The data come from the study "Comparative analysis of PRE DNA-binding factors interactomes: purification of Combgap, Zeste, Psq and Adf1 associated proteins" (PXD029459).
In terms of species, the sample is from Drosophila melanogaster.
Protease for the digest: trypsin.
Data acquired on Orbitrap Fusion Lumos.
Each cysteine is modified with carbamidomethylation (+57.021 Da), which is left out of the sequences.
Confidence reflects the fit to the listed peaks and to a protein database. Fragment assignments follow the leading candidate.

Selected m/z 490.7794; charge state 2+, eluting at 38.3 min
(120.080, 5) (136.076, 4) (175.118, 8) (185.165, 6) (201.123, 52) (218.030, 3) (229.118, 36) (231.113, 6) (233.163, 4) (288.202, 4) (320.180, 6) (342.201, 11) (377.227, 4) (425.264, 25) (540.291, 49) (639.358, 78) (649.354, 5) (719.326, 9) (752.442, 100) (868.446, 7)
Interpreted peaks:
* 175.118 = y1 +R
* 288.202 = y2 +I
* 425.264 = y3 +H
* 540.291 = y4 +D
* 639.358 = y5 +V
* 320.180 = y5++
* 752.442 = y6 +L
* 229.118 = b2 +DL
* 342.201 = b3 +L
* 201.123 = a2
Candidate sequences:
- DLLVDHIR (prob. 0.99)
Mods: none
Chemical formula: C43H73N13O13
Calculated mass: 979.5451 Da
Precursor mass error: -0.8 ppm
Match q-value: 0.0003
Taxon: Drosophila melanogaster
Observed mass: 979.544 Da